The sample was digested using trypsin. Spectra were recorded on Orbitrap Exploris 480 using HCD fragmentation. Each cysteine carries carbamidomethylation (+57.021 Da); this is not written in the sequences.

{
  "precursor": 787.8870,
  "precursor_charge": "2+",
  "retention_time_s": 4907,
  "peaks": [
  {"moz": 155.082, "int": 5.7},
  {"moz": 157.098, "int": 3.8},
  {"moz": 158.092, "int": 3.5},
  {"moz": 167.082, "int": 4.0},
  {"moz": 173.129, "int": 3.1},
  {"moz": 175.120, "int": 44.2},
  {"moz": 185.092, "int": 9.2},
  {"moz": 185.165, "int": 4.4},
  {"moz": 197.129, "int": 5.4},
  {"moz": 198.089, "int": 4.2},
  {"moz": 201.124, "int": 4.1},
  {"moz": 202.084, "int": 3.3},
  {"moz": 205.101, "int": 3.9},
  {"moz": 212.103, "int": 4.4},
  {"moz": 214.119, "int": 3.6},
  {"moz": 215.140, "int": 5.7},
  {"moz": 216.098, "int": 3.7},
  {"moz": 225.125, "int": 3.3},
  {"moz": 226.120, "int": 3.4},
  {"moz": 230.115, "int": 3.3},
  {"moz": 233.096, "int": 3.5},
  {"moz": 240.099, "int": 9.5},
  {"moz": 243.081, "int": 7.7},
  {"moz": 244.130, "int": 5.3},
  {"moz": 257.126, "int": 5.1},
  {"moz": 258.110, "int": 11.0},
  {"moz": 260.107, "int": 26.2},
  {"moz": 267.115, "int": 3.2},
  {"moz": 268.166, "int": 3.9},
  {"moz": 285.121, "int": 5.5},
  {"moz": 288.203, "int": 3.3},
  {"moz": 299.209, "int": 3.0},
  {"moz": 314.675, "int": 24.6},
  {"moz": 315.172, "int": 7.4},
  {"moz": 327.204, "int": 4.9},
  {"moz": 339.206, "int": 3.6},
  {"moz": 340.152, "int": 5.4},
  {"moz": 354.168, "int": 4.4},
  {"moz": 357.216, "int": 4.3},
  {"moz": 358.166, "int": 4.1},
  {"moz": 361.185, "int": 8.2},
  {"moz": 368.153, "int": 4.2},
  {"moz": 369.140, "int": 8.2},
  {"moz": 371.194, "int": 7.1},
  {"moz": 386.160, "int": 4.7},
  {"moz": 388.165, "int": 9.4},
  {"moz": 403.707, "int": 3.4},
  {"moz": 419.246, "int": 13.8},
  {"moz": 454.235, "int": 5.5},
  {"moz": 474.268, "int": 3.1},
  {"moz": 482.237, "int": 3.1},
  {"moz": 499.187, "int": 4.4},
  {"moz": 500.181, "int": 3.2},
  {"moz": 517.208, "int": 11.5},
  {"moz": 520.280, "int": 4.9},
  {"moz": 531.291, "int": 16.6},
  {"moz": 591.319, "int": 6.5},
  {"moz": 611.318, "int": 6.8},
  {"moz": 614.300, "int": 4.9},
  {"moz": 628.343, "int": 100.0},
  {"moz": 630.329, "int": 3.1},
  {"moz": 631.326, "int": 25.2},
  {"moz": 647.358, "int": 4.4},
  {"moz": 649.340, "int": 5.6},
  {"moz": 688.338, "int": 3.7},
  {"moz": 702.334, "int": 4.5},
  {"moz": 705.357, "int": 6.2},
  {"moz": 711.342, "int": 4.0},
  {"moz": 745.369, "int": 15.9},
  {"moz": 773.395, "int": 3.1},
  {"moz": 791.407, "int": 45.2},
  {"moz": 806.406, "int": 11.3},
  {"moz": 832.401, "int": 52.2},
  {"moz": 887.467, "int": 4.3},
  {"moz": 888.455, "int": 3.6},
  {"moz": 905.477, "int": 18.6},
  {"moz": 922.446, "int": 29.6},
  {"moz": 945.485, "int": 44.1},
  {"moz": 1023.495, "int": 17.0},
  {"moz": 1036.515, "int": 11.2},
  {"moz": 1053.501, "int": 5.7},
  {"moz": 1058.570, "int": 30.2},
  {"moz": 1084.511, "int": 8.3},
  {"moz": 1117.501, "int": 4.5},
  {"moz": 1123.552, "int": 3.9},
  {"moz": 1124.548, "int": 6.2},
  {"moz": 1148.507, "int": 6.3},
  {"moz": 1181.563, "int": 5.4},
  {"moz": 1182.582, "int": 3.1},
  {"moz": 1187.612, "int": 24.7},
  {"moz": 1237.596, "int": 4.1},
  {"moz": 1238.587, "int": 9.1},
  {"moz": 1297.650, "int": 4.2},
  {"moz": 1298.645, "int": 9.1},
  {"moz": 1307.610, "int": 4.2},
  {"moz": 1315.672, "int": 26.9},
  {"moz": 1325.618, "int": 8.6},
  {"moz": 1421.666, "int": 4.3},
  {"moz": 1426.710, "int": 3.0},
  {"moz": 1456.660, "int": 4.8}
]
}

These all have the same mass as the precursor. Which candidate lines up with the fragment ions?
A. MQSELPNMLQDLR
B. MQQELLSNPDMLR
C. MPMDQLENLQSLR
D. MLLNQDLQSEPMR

Choice B, MQQELLSNPDMLR. The matched b and y ions number 5 for A, 13 for B, 2 for C and 1 for D.

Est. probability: 0.99
Fragment ions: y1-17 158.092, y1 175.120, b2-17 243.081, b2 260.107, y2 288.203, QEL internal 371.194, b3 388.165, y3 419.246, b4-17 500.181, b4 517.208, y5-17 614.300, y5 631.326, y11-18^2+ 649.340, y6 745.369, y7 832.401, y8 945.485, b9-18 1023.495, y9 1058.570, y10 1187.612, y11-18 1297.650, y11-17 1298.645, y11 1315.672, y12-17 1426.710
Likely co-fragmented peptide: KDLYANTVMSGGTTMYPGIADR, charge 3, m/z 787.72; its peaks: b2 244.130, b3 357.216, y3 361.185, y4 474.268, b4 520.280, y5 531.291, b5 591.319, y6 628.343, b6 705.357, y7 791.407, b7 806.406, b8 905.477, y8 922.446, b9 1036.515, b10 1123.552, y10 1124.548, y11 1181.563, b12 1237.596, y12 1238.587, y13 1325.618, y14 1456.660